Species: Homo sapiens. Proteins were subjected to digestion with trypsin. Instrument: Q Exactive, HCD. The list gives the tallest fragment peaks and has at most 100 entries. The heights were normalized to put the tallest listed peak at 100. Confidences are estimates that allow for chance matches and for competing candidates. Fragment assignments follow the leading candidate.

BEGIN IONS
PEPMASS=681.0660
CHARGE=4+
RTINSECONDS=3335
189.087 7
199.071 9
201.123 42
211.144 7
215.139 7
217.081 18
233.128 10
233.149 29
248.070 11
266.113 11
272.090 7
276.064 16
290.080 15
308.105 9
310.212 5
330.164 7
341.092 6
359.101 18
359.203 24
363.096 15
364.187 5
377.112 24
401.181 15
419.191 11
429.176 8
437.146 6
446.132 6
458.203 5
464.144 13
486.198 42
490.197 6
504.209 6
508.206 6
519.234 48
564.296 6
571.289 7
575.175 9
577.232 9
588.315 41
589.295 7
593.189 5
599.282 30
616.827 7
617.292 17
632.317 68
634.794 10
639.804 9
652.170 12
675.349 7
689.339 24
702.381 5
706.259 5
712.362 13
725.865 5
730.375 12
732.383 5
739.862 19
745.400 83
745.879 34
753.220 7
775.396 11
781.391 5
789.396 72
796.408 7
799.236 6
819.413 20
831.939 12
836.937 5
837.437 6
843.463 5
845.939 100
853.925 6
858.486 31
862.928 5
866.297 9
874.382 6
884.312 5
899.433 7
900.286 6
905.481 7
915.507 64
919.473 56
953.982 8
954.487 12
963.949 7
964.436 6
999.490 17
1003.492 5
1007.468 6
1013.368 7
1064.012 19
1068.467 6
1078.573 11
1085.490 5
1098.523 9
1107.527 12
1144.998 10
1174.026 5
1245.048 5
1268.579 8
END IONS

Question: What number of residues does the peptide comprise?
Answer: A total of 22 residues.

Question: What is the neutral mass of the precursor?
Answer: The m/z less the proton mass (1.00728), all multiplied by 4, is 2720.235 Da.

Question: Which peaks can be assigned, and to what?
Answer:
y2 +TL 233.149
y4 +C(+57.02)D 508.206
y7 +C(+57.02)ES 884.312
b2 +TV 201.123
b3 +Y 364.187
b7 874.382
b10 +KHE 1268.579
b10(2+) 634.794
b12(2+) +PL 739.862
b13(2+) +V 789.396
b14(2+) +L 845.939
b14(3+) 564.296
b15(2+) +F 919.473
b16(2+) +C(+57.02) 999.490
b17(2+) +E 1064.012
b18(2+) +S 1107.527
b20(2+) +C(+57.02)D 1245.048
y2-H2O 215.139
y3-H2O 330.164
y4-H2O 490.197
y5-H2O 577.232
y7-H2O 866.297
y8-H2O 1013.368
b14-H2O(2+) 836.937
b18-H2O(2+) 1098.523
int PLV 310.212
int C(+57.02)ES-H2O 359.101
int SC(+57.02)D 363.096
int C(+57.02)ES 377.112
int FC(+57.02)E 437.146
int SC(+57.02)DT 464.144
b14-H2O(2+) isotope 837.437

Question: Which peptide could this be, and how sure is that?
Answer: TVYC(+57.02)NVHKHEPLVLFC(+57.02)ESC(+57.02)DTL (secure, 99%)

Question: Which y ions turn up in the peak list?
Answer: y2, y4 and y7.

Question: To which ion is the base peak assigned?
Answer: m/z 845.939 is due to b14(2+), that is, the first 14 residues (TVYCNVHKHEPLVL), charge 2+.